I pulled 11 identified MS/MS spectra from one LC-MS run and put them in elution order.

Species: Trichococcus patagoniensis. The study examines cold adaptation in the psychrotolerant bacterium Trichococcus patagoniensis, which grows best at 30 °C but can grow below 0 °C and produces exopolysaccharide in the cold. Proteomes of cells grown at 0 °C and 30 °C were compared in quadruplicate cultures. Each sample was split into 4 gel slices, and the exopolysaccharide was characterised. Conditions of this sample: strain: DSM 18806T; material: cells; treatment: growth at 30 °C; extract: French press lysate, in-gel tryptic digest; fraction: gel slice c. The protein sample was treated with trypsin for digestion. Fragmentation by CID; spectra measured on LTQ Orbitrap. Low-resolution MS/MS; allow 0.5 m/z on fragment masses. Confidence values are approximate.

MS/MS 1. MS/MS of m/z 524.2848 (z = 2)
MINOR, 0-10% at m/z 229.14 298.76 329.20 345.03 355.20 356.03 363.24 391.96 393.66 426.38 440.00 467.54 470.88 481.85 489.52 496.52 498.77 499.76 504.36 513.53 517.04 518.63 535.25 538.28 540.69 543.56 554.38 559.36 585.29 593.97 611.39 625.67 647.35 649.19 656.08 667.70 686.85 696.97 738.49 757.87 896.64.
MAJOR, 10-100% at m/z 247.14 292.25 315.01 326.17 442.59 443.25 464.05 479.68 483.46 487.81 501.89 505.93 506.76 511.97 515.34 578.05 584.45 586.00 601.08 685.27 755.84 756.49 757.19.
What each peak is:
* 329.20 = y3 +GPR
* 584.45 = y6 +PGT
* 685.27 = y7 +T
* 756.49 = y8 +A
* 442.59 = y9^2+ +K
* 292.25 = b2 +YK
* 363.24 = b3 +A
* 738.49 = y8-18
* 515.34 = precursor-18^2+
* 585.29 = y6 isotope
Best candidate: YKATPGTGPR
Confidence: confident
Chemical formula: C46H74N14O14
Bond coverage: 5 of 9
Taxon: Trichococcus patagoniensis
Measured neutral mass: 1046.555 Da

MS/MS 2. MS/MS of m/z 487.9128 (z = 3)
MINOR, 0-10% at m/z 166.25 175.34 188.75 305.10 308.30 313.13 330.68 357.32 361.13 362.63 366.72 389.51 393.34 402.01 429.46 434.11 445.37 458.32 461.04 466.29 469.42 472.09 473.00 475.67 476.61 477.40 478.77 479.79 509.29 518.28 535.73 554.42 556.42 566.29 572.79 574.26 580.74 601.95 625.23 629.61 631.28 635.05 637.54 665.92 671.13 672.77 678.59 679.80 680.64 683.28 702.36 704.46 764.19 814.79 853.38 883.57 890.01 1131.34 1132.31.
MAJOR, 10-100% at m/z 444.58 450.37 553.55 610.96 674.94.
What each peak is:
* 553.55 = y8^2+
* 610.96 = y9^2+ +D
* 674.94 = y10^2+ +K
* 450.37 = y10^3+
* 357.32 = b3 +IKD
* 853.38 = b7
* 566.29 = b9^2+ +YD
* 444.58 = y10-18^3+ or y10-17^3+
Best candidate: IKDHVMEYDRR
Confidence: confident
Chemical formula: C62H100N20O19S
Bond coverage: 5 of 10
Taxon: Trichococcus patagoniensis
Measured neutral mass: 1460.717 Da

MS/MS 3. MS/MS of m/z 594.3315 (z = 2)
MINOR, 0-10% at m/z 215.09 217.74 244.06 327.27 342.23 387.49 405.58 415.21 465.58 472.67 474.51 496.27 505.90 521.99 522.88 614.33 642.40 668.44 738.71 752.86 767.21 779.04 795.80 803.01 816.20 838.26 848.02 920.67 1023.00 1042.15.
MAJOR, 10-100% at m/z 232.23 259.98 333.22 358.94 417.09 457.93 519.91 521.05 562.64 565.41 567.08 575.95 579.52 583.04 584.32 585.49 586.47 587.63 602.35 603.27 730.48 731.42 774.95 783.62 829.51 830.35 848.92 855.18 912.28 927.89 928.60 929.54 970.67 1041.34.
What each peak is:
* 333.22 = y3 +SVK
* 602.35 = y6 +PGD
* 730.48 = y7 +K
* 829.51 = y8 +V
* 415.21 = y8^2+
* 928.60 = y9 +V
* 259.98 = b2 +C(cam)V
* 358.94 = b3 +V
* 457.93 = b4 +V
* 855.18 = b8
* 1041.34 = b10 +SV
* 244.06 = y5-18^2+
* 838.26 = b8-17
* 585.49 = precursor-18^2+
* 603.27 = y6 isotope
* 731.42 = y7 isotope
* 830.35 = y8 isotope
* 929.54 = y9 isotope
* 1042.15 = b10 isotope
Best candidate: C(cam)VVVKPGDSVK
Confidence: confident
Chemical formula: C51H90N14O16S
Bond coverage: 6 of 10
Taxon: Trichococcus patagoniensis
Measured neutral mass: 1186.648 Da

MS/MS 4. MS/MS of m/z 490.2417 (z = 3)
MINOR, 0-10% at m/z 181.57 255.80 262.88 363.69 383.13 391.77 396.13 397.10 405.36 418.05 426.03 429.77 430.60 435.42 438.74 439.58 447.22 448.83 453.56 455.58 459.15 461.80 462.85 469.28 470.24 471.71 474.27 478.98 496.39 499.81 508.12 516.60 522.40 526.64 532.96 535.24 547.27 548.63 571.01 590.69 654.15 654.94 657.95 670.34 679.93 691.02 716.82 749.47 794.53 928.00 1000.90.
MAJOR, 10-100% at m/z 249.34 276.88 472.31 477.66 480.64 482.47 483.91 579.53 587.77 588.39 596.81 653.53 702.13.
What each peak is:
* 547.27 = y4
* 532.96 = y8^2+
* 596.81 = y9^2+ +Q
* 653.53 = y10^2+ +I
* 405.36 = b3 +YIQ
* 461.80 = b7^2+
* 587.77 = y9-18^2+
* 535.24 = b4-17
* 249.34 = a2
* 276.88 = b4^2+ or b2
Best candidate: YIQM(ox)KLEENER
Confidence: confident
Chemical formula: C62H101N17O22S
Bond coverage: 4 of 10
Taxon: Trichococcus patagoniensis
Measured neutral mass: 1467.703 Da

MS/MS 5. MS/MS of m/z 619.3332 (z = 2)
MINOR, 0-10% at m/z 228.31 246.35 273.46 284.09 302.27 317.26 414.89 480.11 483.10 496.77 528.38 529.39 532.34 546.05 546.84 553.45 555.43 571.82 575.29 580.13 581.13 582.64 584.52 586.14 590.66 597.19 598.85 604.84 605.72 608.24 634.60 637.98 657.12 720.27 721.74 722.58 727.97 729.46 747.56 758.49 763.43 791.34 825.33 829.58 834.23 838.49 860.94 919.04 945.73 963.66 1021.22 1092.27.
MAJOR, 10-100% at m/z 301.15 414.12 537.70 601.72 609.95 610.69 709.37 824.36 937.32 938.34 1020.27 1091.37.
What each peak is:
* 317.26 = y3 +VAK
* 480.11 = y4 +Y
* 581.13 = y5 +T
* 709.37 = y6 +K
* 824.36 = y7 +D
* 937.32 = y8 +I
* 537.70 = y9^2+ +H
* 301.15 = b2 +YH
* 414.12 = b3 +I
* 657.12 = b5 +DK
* 758.49 = b6 +T
* 1020.27 = b8 +YV
* 1091.37 = b9 +A
* 609.95 = precursor-18^2+
* 825.33 = y7 isotope
* 938.34 = y8 isotope
* 1021.22 = b8 isotope
* 1092.27 = b9 isotope
Best candidate: YHIDKTYVAK
Confidence: confident
Chemical formula: C58H88N14O16
Bond coverage: 9 of 9
Taxon: Trichococcus patagoniensis
Measured neutral mass: 1236.652 Da

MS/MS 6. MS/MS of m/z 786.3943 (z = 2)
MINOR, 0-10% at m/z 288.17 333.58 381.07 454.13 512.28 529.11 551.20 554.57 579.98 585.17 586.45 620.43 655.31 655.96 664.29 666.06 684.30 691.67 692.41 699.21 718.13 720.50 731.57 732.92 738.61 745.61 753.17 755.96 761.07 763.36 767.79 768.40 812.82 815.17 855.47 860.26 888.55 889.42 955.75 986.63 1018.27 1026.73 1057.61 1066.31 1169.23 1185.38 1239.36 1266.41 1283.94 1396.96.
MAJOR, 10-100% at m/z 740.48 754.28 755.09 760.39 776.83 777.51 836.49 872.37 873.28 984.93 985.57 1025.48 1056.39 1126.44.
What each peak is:
* 288.17 = y2 +IR
* 888.55 = y8
* 1025.48 = y9 +H
* 1126.44 = y10 +T
* 620.43 = y11^2+ +L
* 655.96 = y12^2+ +A
* 684.30 = b6
* 1185.38 = b11
* 699.21 = b13^2+ +VI
* 529.11 = b5-18
* 1266.41 = b12-18
* 777.51 = precursor-18^2+
Best candidate: M(ox)NALTHEEATAVIR
Confidence: probable
Other possibilities: TSVNIAIGC(cam)TGGQHR with an M+1 precursor (unlikely)
The evidence is split between these peptides.
Chemical formula: C65H110N20O23S
Bond coverage: 8 of 13
Taxon: Trichococcus patagoniensis
Measured neutral mass: 1570.774 Da

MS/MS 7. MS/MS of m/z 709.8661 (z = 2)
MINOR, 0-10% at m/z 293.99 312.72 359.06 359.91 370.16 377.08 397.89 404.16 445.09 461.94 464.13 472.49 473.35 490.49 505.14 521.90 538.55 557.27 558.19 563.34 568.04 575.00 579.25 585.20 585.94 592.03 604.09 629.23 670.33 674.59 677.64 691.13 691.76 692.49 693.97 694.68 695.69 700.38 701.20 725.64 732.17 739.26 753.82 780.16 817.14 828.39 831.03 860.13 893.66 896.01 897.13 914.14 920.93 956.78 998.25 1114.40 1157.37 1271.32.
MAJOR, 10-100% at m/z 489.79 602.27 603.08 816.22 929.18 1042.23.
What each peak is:
* 404.16 = y4
* 505.14 = y5 +T
* 816.22 = y8 +PDV
* 929.18 = y9 +I
* 1042.23 = y10 +L
* 521.90 = y10^2+
* 1157.37 = y11 +D
* 1271.32 = y12 +N
* 377.08 = b3 +M(ox)ND
* 489.79 = b4 +L
* 603.08 = b5 +I
* 914.14 = b8 +PDV
* 359.91 = b3-17
* 585.20 = b5-18
* 585.94 = b5-17
* 461.94 = a4
* 575.00 = a5
* 604.09 = b5 isotope
* 817.14 = y8 isotope
Best candidate: M(ox)NDLIPDVTVTGK
Confidence: confident
Chemical formula: C60H103N15O22S
Bond coverage: 7 of 12
Taxon: Trichococcus patagoniensis
Measured neutral mass: 1417.718 Da

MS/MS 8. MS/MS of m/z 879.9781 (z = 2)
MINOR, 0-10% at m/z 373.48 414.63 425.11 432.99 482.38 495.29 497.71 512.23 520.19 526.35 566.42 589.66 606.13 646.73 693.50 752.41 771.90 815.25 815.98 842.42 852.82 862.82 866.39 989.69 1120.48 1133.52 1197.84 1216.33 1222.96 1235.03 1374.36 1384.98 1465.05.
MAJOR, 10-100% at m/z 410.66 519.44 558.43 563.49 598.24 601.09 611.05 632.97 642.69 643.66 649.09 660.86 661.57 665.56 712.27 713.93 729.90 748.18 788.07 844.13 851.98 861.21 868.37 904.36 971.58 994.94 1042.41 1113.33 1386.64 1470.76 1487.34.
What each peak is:
* 971.58 = y9
* 1042.41 = y10 +A
* 1113.33 = y11 +A
* 1470.76 = y14 +PFL
* 788.07 = b8
* 1216.33 = b12
* 1386.64 = b14 +GI
* 1487.34 = b15 +T
* 526.35 = y5-17
Best candidate: NSSPFLAALSVEGITPR
Confidence: probable
Chemical formula: C78H127N21O25
Bond coverage: 7 of 16
Taxon: Trichococcus patagoniensis
Measured neutral mass: 1757.942 Da

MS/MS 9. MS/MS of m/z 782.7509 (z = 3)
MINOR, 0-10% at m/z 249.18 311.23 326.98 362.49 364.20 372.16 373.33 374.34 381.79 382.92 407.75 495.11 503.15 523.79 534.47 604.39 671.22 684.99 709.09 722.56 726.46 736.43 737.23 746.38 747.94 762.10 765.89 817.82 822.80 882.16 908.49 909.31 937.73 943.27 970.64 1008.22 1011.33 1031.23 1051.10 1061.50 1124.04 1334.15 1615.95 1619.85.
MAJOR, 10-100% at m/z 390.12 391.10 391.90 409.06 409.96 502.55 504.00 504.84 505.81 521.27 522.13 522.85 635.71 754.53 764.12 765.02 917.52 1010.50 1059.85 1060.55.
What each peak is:
* 817.82 = y14^2+
* 882.16 = y15^2+ +Q
* 917.52 = y16^2+ +A
* 1010.50 = y18^2+ +SV
* 1059.85 = y19^2+ +V
* 908.49 = y16-18^2+
* 1051.10 = y19-18^2+
Best candidate: NLVSVAQEIEDTYGVPITNKR
Confidence: probable
Chemical formula: C102H168N28O35
Bond coverage: 5 of 20
Taxon: Trichococcus patagoniensis
Measured neutral mass: 2345.231 Da

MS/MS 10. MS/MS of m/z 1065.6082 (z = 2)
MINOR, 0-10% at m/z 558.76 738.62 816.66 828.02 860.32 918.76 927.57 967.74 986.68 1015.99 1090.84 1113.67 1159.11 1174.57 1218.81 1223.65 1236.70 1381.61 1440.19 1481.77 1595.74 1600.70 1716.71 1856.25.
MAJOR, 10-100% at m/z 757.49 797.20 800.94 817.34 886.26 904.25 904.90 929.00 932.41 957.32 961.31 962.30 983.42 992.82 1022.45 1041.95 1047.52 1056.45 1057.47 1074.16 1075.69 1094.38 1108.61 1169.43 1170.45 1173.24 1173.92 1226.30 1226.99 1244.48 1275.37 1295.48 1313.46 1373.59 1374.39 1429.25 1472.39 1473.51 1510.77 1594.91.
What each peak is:
* 817.34 = y7
* 904.25 = y8 +S
* 961.31 = y9 +G
* 1074.16 = y10 +I
* 1173.24 = y11 +V
* 1244.48 = y12 +A
* 1373.59 = y13 +E
* 1472.39 = y14 +V
* 1600.70 = y15 +K
* 800.94 = y15^2+
* 967.74 = y18^2+ +AFD
* 1015.99 = y19^2+ +P
* 886.26 = b8
* 957.32 = b9 +A
* 1169.43 = b11 +VI
* 1226.30 = b12 +G
* 1313.46 = b13 +S
* 1481.77 = b15 +PA
* 1594.91 = b16 +L
* 1295.48 = b13-18
* 918.76 = b18-18^2+
* 962.30 = y9 isotope
* 1170.45 = b11 isotope
* 1473.51 = y14 isotope
* 1595.74 = b16 isotope
Best candidate: VPAFDKVEAVIGSPALFLEK
Confidence: probable
Chemical formula: C101H160N22O28
Bond coverage: 13 of 19
Taxon: Trichococcus patagoniensis
Measured neutral mass: 2129.202 Da

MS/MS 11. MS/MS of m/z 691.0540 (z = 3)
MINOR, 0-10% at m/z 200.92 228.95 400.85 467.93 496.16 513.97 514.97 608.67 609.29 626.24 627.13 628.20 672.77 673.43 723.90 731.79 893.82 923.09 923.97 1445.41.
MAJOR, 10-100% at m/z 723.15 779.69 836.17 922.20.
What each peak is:
* 723.15 = y12^2+
* 779.69 = y13^2+ +I
* 836.17 = y14^2+ +L
* 893.82 = y15^2+ +D
* 922.20 = y16^2+ +G
* 228.95 = b2 +DL
* 513.97 = b5 +GDL
* 200.92 = a2
* 514.97 = b5 isotope
Best candidate: DLGDLIPVYVEVLDRLNK
Confidence: probable
Chemical formula: C94H155N23O29
Bond coverage: 5 of 17
Taxon: Trichococcus patagoniensis
Measured neutral mass: 2070.140 Da